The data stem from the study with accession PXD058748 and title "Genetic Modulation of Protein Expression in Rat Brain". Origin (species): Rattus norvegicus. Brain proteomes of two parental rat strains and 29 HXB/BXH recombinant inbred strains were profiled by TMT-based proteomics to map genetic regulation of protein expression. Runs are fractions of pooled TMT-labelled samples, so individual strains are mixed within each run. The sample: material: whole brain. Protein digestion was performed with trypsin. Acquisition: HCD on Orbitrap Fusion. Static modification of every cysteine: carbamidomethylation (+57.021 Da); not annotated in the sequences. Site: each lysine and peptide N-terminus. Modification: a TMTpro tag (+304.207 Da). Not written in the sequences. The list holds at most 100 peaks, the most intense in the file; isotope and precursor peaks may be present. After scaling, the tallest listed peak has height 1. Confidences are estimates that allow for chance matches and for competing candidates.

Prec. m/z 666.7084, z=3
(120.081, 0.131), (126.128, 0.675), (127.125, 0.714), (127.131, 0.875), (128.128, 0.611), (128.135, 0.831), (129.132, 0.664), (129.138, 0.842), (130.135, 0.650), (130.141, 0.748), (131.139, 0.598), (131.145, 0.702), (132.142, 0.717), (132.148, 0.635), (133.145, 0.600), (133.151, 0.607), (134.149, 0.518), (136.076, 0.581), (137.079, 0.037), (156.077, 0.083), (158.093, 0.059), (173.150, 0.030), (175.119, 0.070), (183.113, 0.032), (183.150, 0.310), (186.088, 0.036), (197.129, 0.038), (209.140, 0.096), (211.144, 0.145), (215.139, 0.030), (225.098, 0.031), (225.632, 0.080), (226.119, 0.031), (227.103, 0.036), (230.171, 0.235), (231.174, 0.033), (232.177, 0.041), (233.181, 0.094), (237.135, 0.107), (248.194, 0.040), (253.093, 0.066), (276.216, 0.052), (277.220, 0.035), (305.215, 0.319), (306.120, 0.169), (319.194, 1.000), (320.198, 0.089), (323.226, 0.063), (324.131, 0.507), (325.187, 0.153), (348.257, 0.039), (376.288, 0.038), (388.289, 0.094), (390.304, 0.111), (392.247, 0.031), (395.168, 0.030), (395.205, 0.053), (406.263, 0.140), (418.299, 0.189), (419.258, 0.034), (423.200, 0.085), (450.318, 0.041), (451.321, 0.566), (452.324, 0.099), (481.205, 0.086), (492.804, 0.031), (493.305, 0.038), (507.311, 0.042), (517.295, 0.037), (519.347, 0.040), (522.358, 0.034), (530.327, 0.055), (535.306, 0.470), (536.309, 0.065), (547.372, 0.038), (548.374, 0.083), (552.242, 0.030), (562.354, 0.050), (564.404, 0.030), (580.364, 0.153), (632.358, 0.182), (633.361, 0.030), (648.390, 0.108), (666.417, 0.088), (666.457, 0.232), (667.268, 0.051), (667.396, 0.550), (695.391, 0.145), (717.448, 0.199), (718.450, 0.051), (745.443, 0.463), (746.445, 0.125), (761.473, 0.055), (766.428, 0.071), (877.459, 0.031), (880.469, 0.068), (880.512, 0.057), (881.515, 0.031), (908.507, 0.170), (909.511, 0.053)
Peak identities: 451.321 (y1 +K), 580.364 (y2 +E), 695.391 (y3 +D), 766.428 (y4 +A), 880.469 (y5 +N), 406.263 (b1 +T), 535.306 (b2 +E), 632.358 (b3 +P), 745.443 (b4 +I), 908.507 (b5 +Y), 562.354 (y2-18), 517.295 (b2-18), 507.311 (a2), 717.448 (a4), 880.512 (a5), 325.187 (internal-PLN), 136.076 (immonium Y), 305.215 (intact tag), 126.128 (tag reporter), 127.125 (tag reporter), 127.131 (tag reporter), 128.128 (tag reporter), 128.135 (tag reporter), 129.132 (tag reporter), 129.138 (tag reporter), 130.135 (tag reporter), 130.141 (tag reporter), 131.139 (tag reporter), 131.145 (tag reporter), 132.142 (tag reporter), 132.148 (tag reporter), 133.145 (tag reporter), 133.151 (tag reporter), 134.149 (tag reporter), 137.079 (immonium Y isotope), 452.324 (y1 isotope), 536.309 (b2 isotope), 633.361 (b3 isotope), 718.450 (a4 isotope), 746.445 (b4 isotope), 881.515 (a5 isotope), 909.511 (b5 isotope)
Possible peptides:
#1 TEPIYPLNADEK (confidence 99%)
PTMs: only the fixed ones; Chemical formula: C78[13C]14H146N16[15N]4O28; Theoretical neutral mass: 1997.0967 Da; Matched intensity: 72%; Bond coverage: 10 of 11; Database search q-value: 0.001; Precursor neutral mass: 1997.103 Da